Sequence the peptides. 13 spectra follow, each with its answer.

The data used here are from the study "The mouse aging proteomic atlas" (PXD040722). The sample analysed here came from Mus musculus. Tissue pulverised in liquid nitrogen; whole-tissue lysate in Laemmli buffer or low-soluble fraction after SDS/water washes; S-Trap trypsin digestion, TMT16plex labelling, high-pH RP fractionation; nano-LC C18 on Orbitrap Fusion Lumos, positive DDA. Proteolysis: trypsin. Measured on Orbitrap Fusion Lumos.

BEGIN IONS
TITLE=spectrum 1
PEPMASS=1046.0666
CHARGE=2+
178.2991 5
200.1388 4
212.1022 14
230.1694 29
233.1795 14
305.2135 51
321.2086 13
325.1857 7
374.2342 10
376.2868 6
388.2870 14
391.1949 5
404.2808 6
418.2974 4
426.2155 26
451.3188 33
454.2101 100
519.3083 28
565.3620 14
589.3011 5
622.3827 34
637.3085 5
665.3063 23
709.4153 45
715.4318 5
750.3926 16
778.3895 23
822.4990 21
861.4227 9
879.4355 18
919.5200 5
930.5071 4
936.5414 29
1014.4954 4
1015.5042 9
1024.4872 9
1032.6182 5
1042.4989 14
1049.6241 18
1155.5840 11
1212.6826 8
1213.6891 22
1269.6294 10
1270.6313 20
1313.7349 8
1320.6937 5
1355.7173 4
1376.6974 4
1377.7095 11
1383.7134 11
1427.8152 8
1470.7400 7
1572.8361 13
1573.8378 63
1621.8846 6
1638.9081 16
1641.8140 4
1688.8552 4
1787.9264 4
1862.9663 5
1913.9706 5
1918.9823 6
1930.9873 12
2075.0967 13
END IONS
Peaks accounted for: y1 +K[+304.2071] = 451.3188, y2 +N = 565.3620, y3 +G = 622.3827, y4 +S = 709.4153, y5 +L = 822.4990, y6 +N = 936.5414, y7 +L = 1049.6241, y8 +Y = 1212.6826, y9 +T = 1313.7349, b1 +[+304.2071]-C[+45.9877] = 454.2101, b3 +PN = 665.3063, b4 +L = 778.3895, b5 +T = 879.4355, b6 +Y = 1042.4989, b7 +L = 1155.5840, b8 +N = 1269.6294, y6-17 = 919.5200, b5-18 = 861.4227, b6-18 = 1024.4872, a1 = 426.2155, a3 = 637.3085, a4 = 750.3926, internal PN = 212.1022, internal PNL = 325.1857, internal YLN = 391.1949, internal PNLTY = 589.3011, tag ion = 305.2135
Sequence: [+304.2071]-C[+45.9877]PNLTYLNLSGNK[+304.2071]
Match confidence: strong, 90%

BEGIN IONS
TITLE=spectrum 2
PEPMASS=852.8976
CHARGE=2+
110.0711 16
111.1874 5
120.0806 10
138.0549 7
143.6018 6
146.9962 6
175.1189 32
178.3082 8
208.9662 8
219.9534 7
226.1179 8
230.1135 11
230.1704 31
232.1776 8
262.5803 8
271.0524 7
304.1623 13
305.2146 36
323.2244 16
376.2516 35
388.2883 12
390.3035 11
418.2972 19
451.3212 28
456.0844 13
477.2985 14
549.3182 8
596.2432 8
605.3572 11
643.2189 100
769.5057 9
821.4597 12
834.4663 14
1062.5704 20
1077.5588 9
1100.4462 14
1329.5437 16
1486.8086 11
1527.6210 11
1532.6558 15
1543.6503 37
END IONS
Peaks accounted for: y1 +R = 175.1189, y5 = 643.2189, y11 = 1329.5437, b1 +[+304.2071]-A = 376.2516, b2 +T = 477.2985, b3 +Q = 605.3572, b5 +TQ = 834.4663, b7 +ID = 1062.5704, y3-17 = 456.0844, internal TQ = 230.1135, tag ion = 305.2146
Sequence: [+304.2071]-ATQTQIDAVC[+45.9877]C[+45.9877]R
Match confidence: strong, 90%

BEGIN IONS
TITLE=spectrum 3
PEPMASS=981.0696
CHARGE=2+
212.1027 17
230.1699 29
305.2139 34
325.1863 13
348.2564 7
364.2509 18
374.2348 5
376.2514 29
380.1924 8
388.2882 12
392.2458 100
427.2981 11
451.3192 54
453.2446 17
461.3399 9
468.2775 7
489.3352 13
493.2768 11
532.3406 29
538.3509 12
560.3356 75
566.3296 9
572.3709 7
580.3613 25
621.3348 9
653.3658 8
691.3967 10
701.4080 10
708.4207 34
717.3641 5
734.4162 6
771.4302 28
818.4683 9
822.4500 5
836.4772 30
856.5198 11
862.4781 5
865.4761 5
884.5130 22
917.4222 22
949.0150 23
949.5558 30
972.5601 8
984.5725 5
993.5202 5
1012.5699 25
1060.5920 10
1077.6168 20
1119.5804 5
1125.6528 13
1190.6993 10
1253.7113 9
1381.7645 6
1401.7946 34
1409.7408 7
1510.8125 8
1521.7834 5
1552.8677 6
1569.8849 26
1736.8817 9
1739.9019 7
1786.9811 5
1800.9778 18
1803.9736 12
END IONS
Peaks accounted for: y1 +K[TMTpro] = 451.3192, y2 +E = 580.3613, y3 +Q = 708.4207, y4 +Q = 836.4772, y5 +L = 949.5558, y6 +Q = 1077.6168, y7 +I = 1190.6993, y9 +PN = 1401.7946, y9^2 = 701.4080, y11 +PA = 1569.8849, b1 +[TMTpro]-S = 392.2458, b3 +PA = 560.3356, b5 +PN = 771.4302, b6 +I = 884.5130, b7 +Q = 1012.5699, b8 +L = 1125.6528, b9 +Q = 1253.7113, b10 +Q = 1381.7645, b11 +E = 1510.8125, y3-17 = 691.3967, y4-18 = 818.4683, y6-17 = 1060.5920, y11-17 = 1552.8677, a1 = 364.2509, a3 = 532.3406, a6 = 856.5198, a7 = 984.5725, precursor-17^2 = 972.5601, internal PN = 212.1027, internal PNI = 325.1863, internal PAPN = 380.1924, internal PNIQ = 453.2446, internal PAPNI = 493.2768, internal PNIQL = 566.3296, internal PAPNIQ = 621.3348, tag ion = 305.2139
Sequence: [TMTpro]-SPAPNIQLQQEK[TMTpro]
Match confidence: very strong, 99%

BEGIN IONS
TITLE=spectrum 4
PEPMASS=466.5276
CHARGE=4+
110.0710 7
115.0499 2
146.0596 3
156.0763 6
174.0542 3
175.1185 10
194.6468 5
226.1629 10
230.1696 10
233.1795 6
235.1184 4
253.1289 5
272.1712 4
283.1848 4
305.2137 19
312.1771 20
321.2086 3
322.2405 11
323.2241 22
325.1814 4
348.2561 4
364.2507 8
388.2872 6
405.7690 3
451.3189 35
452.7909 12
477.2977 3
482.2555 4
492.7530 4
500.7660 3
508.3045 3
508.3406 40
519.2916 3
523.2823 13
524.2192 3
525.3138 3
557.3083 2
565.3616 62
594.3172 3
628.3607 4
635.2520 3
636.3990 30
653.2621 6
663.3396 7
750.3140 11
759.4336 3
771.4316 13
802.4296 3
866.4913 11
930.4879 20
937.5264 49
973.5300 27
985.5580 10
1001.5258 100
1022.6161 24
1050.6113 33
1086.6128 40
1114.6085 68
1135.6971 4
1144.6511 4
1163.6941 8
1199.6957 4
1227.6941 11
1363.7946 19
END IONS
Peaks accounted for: y1 +K[TMTpro] = 451.3189, y1^2 = 226.1629, y2 +G = 508.3406, y3 +G = 565.3616, y3^2 = 283.1848, y4 +A = 636.3990, b4 = 802.4296, b6 +AG = 930.4879, b7 +A = 1001.5258, b8 +I = 1114.6085, b9 +I = 1227.6941, b6-64 = 866.4913, b7-64 = 937.5264, b7-17^2 = 492.7530, b8-64 = 1050.6113, b9-64 = 1163.6941, a7 = 973.5300, a8 = 1086.6128, a9 = 1199.6957, internal GG = 115.0499, immonium H = 110.0710, tag ion = 305.2137
Sequence: [TMTpro]-RM[Oxidation]GHAGAIIAGGK[TMTpro]
Match confidence: very strong, 99%

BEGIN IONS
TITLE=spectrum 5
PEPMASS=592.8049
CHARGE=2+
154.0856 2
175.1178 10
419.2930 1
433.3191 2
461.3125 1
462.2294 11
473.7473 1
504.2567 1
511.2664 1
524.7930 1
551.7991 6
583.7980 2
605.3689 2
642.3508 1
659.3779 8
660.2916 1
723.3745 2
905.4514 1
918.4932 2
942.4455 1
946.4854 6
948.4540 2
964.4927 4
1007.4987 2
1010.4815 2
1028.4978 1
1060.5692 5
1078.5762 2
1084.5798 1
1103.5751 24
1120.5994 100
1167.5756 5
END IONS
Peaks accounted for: y1 +R = 175.1178, y4 +ASE = 462.2294, b1 +[TMTpro]-R = 461.3125, b3 +M[Oxidation]D = 723.3745, b6 +ASE = 1010.4815, y6-64 = 660.2916, b3-64 = 659.3779, b6-64 = 946.4854, a1 = 433.3191, precursor-18^2 = 583.7980
Sequence: [TMTpro]-RM[Oxidation]DASER
Match confidence: strong, 90%

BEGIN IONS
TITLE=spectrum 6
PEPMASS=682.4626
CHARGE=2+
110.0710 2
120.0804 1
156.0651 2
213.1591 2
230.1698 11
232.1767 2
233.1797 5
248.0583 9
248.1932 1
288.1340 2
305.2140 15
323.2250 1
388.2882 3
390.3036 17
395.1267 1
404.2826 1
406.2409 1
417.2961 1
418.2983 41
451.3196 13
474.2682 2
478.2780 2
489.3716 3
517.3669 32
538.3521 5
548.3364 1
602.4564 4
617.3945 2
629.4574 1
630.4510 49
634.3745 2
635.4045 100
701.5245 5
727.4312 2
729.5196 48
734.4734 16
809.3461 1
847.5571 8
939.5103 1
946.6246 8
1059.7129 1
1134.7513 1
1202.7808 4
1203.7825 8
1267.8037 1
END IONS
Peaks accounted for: y1 +K[TMTpro] = 451.3196, y2 +S = 538.3521, y3 +P = 635.4045, y4 +V = 734.4734, y5 +L = 847.5571, y6 +V = 946.6246, b1 +[TMTpro]-I = 418.2983, b2 +V = 517.3669, b3 +L = 630.4510, b4 +V = 729.5196, y3-18 = 617.3945, a1 = 390.3036, a2 = 489.3716, a3 = 602.4564, a4 = 701.5245, internal VL = 213.1591, tag ion = 305.2140
Sequence: [TMTpro]-IVLVPSK[TMTpro]
Match confidence: strong, 85%
Lower-ranked matches: [TMTpro]-LVLVPSK[TMTpro] [very weak, 15%]
These differ only by I and L, which have the same mass.

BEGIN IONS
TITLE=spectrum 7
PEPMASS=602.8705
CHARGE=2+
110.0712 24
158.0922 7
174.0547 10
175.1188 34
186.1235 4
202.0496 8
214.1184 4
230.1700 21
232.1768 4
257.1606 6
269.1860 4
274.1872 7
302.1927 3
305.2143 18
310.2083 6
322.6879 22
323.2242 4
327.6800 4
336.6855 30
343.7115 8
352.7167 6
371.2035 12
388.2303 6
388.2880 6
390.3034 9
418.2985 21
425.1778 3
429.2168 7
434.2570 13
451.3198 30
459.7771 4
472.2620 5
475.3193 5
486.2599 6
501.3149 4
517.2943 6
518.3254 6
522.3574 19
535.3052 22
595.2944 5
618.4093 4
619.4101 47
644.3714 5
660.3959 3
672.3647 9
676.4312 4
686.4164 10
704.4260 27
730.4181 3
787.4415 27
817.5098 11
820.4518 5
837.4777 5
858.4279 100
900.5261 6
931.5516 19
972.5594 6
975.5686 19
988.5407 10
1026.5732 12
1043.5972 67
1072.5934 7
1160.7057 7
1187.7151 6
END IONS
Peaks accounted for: y1 +R = 175.1188, y2 +V = 274.1872, y3 +N = 388.2303, y4 +L = 501.3149, y6 +QT = 730.4181, y7 +G = 787.4415, b1 +[TMTpro]-L = 418.2985, b2 +G = 475.3193, b4 +QT = 704.4260, b5 +L = 817.5098, b6 +N = 931.5516, y1-17 = 158.0922, y2-17 = 257.1606, y3-17 = 371.2035, b4-18 = 686.4164, a1 = 390.3034, a4 = 676.4312, tag ion = 305.2143
Sequence: [TMTpro]-LGQTLNVR
Match confidence: very strong, 99%

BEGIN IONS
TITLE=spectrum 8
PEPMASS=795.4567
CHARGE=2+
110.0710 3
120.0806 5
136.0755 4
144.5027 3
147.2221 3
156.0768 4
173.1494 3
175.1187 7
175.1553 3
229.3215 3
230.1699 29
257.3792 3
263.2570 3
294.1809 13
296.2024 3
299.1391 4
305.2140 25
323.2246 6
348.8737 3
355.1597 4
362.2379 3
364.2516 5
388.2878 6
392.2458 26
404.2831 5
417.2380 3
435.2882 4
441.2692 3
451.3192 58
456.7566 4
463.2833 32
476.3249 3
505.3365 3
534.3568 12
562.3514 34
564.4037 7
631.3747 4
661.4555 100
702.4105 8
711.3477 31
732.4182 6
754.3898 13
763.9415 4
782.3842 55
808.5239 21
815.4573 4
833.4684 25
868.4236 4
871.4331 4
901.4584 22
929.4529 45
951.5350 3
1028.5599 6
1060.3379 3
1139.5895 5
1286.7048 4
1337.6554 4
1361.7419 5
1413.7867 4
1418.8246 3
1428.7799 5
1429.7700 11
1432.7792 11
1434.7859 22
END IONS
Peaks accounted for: y1 +K[+304.2071] = 451.3192, y2 +I = 564.4037, y3 +P = 661.4555, y4 +F = 808.5239, y6 +C[+45.9877]A = 1028.5599, b1 +[+304.2071]-S = 392.2458, b2 +A = 463.2833, b3 +V = 562.3514, b4 +C[+45.9877] = 711.3477, b5 +A = 782.3842, b6 +F = 929.4529, b8 +PI = 1139.5895, a1 = 364.2516, a2 = 435.2882, a3 = 534.3568, a5 = 754.3898, a6 = 901.4584, immonium F = 120.0806, tag ion = 305.2140
Sequence: [+304.2071]-SAVC[+45.9877]AFPIK[+304.2071]
Match confidence: strong, 90%

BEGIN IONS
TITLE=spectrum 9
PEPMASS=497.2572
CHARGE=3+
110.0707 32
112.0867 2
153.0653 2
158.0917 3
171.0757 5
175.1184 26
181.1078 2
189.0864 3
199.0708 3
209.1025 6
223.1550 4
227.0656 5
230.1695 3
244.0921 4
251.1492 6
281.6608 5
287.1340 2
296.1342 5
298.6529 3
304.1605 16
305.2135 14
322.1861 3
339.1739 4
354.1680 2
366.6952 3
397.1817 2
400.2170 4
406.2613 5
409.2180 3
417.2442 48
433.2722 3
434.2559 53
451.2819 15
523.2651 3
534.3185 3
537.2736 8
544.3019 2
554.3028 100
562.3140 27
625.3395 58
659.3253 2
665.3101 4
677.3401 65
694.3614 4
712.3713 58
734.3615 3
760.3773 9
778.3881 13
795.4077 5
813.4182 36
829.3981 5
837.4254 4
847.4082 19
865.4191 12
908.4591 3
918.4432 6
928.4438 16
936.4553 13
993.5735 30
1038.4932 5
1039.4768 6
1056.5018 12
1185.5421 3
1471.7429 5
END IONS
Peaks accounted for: y1 +R = 175.1184, y2 +E = 304.1605, y3 +L = 417.2442, y4 +H = 554.3028, y5 +A = 625.3395, y6 +S = 712.3713, y7 +T = 813.4182, y8 +D = 928.4438, y9 +Q = 1056.5018, b1 +[TMTpro]-E = 434.2559, b2 +Q = 562.3140, b3 +D = 677.3401, b4 +T = 778.3881, b5 +S = 865.4191, b6 +A = 936.4553, y1-17 = 158.0917, y2-17 = 287.1340, y3-17 = 400.2170, y4-17 = 537.2736, y6-18 = 694.3614, y7-18 = 795.4077, y9-18 = 1038.4932, y9-17 = 1039.4768, b2-18 = 544.3019, b3-18 = 659.3253, b4-18 = 760.3773, b5-18 = 847.4082, b6-18 = 918.4432, a1 = 406.2613, a2 = 534.3185, a5 = 837.4254, a6 = 908.4591, internal TS-18 = 171.0757, internal AH-28 = 181.1078, internal TS = 189.0864, internal AH = 209.1025, internal HL-28 = 223.1550, internal QD = 244.0921, internal HL = 251.1492, internal SAH = 296.1342, internal AHL = 322.1861, internal TSAH = 397.1817, internal SAHL = 409.2180, immonium H = 110.0707, immonium R-17 = 112.0867, tag ion = 305.2135
Sequence: [TMTpro]-EQDTSAHLER
Match confidence: very strong, 99%

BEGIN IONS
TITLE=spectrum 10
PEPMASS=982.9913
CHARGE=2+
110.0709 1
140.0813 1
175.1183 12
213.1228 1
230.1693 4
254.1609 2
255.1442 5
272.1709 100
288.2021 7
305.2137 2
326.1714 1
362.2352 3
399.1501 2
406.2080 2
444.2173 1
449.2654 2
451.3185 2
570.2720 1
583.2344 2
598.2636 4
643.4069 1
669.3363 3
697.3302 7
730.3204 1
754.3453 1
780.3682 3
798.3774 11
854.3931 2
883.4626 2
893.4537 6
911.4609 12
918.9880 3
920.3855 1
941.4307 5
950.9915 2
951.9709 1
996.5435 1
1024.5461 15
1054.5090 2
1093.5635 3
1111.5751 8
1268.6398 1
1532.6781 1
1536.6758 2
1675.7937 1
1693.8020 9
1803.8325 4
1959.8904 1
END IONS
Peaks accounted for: y1 +R = 175.1183, y2 +P = 272.1709, y4 +GD = 444.2173, y8 = 854.3931, y9 +S = 941.4307, y10 +L = 1054.5090, y12 +TL = 1268.6398, b1 +[+304.2071]-G = 362.2352, b2 +S = 449.2654, b3 +C[+45.9877] = 598.2636, b4 +V = 697.3302, b5 +T = 798.3774, b6 +L = 911.4609, b7 +L = 1024.5461, b8 +S = 1111.5751, b14 = 1693.8020, y2-18 = 254.1609, y2-17 = 255.1442, b5-18 = 780.3682, b6-18 = 893.4537, b8-18 = 1093.5635, b14-18 = 1675.7937, a3 = 570.2720, a4 = 669.3363, a6 = 883.4626, a7 = 996.5435, internal PEGD = 399.1501, internal PSPEGD = 583.2344, tag ion = 305.2137
Sequence: [+304.2071]-GSC[+45.9877]VTLLSPSPEGDPR
Match confidence: strong, 90%

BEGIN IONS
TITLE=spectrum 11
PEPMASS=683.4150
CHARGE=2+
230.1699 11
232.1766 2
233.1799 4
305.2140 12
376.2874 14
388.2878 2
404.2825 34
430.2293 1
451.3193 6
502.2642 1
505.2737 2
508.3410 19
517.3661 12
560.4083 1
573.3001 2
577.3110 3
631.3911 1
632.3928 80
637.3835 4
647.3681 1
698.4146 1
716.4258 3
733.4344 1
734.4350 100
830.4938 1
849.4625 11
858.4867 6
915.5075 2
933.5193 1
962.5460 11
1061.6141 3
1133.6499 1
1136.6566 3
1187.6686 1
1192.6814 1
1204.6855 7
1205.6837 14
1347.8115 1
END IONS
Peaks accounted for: y1 +K[TMTpro] = 451.3193, y2 +G = 508.3410, y3 +E = 637.3835, y4 +P = 734.4350, y5 +D = 849.4625, y6 +L = 962.5460, b1 +[TMTpro]-V = 404.2825, b2 +L = 517.3661, b3 +D = 632.3928, b5 +PE = 858.4867, b6 +G = 915.5075, y4-18 = 716.4258, a1 = 376.2874, a5 = 830.4938, tag ion = 305.2140
Sequence: [TMTpro]-VLDPEGK[TMTpro]
Match confidence: very strong, 99%

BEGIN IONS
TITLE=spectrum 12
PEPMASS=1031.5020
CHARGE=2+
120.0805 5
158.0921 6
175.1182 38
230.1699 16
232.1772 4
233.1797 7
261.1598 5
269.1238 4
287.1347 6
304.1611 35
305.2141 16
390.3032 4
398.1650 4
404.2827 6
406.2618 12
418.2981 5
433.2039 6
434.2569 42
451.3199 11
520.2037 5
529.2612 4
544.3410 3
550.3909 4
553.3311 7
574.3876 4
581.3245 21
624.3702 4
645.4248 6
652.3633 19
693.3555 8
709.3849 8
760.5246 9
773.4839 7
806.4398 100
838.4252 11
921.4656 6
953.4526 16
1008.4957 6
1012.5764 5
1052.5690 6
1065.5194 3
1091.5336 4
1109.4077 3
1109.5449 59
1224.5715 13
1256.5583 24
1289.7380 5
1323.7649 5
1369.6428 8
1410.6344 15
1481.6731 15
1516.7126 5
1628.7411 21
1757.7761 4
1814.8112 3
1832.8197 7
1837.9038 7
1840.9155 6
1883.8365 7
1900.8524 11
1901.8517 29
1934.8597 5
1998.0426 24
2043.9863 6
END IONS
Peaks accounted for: y1 +R = 175.1182, y2 +E = 304.1611, y3 +E = 433.2039, y5 +FL = 693.3555, y6 +L = 806.4398, y7 +D = 921.4656, y8 +S = 1008.4957, y9 +T = 1109.5449, y10 +D = 1224.5715, y12 +GE = 1410.6344, y13 +A = 1481.6731, y14 +F = 1628.7411, b1 +[TMTpro]-E = 434.2569, b2 +F = 581.3245, b3 +A = 652.3633, b4 +G = 709.3849, b5 +E = 838.4252, b6 +D = 953.4526, b9 +TSD = 1256.5583, b10 +L = 1369.6428, b11 +F = 1516.7126, y1-17 = 158.0921, y2-17 = 287.1347, y4-17 = 529.2612, y9-18 = 1091.5336, a1 = 406.2618, a2 = 553.3311, a3 = 624.3702, internal LF = 261.1598, immonium F = 120.0805, tag ion = 305.2141
Sequence: [TMTpro]-EFAGEDTSDLFLEER
Match confidence: very strong, 99%

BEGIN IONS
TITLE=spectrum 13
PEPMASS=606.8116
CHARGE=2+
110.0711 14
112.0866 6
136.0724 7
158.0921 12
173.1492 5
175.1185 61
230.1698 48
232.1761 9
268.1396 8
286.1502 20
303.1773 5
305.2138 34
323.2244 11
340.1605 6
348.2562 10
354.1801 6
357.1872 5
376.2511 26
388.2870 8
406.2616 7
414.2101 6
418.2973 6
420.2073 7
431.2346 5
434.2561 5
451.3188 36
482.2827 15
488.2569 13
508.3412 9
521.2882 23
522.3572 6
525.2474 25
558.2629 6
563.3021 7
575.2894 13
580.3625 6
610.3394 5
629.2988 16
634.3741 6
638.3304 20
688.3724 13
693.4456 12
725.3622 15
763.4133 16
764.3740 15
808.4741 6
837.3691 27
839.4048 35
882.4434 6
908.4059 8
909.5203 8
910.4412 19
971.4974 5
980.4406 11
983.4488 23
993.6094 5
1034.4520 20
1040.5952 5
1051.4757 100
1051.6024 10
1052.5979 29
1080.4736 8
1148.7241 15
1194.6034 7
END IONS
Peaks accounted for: y1 +R = 175.1185, y2 +Q = 303.1773, y4 +GA = 431.2346, y5 +G = 488.2569, y6 +S = 575.2894, y7 +L = 688.3724, y8 +C[+45.9877] = 837.3691, b1 +[+304.2071]-A = 376.2511, b2 +C[+45.9877] = 525.2474, b3 +L = 638.3304, b4 +S = 725.3622, b6 +GG = 839.4048, b7 +A = 910.4412, y1-17 = 158.0921, y2-17 = 286.1502, y3-17 = 357.1872, y4-17 = 414.2101, y6-17 = 558.2629, b5-18 = 764.3740, a1 = 348.2562, a3 = 610.3394, a7 = 882.4434, immonium R-17 = 112.0866, tag ion = 305.2138
Sequence: [+304.2071]-AC[+45.9877]LSGGAQR
Match confidence: strong, 90%